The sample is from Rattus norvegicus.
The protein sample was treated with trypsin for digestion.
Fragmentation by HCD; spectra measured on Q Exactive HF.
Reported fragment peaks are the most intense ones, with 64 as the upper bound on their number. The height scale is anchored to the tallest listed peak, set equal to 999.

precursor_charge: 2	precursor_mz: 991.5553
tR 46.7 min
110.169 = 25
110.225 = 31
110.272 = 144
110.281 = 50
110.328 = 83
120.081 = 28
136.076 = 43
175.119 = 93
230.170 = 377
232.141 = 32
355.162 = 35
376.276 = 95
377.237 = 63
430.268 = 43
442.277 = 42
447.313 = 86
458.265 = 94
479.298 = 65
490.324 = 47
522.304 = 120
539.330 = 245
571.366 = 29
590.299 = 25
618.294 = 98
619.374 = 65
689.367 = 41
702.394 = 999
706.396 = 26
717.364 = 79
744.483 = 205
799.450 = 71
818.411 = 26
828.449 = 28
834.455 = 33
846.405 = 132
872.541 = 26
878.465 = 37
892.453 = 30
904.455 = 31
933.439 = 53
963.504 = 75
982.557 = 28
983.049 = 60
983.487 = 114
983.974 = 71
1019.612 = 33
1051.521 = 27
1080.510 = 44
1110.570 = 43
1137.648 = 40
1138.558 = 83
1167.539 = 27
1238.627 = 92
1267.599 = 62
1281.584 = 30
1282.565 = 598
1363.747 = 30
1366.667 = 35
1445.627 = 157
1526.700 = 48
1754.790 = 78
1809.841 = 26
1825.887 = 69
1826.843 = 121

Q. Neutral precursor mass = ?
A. Neutral mass = 2 × (m/z − 1.00728) = 1981.096 Da.

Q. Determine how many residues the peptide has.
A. It has 13 residues.

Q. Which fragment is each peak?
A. 120.08 imm(F) | 230.17 cleaved tag | 376.28 y1 | 377.24 b1 | 447.31 y2 | 490.32 b2 | 619.37 b3 | 706.40 b4 | 744.48 y5 | 834.46 b5 | 872.54 y6 | 963.50 b6 | 982.56 parent-18^2 | 983.05 parent-17^2 | 1019.61 y7 | 1110.57 b7 | 1238.63 b8 | 1363.75 y10

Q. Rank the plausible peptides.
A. [TMT6plex]-FLESQEFQPSIAK[TMT6plex]
P(correct): 99%

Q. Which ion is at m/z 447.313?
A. The ion y2 accounts for m/z 447.313: the last 2 residues (AK), charge 1+.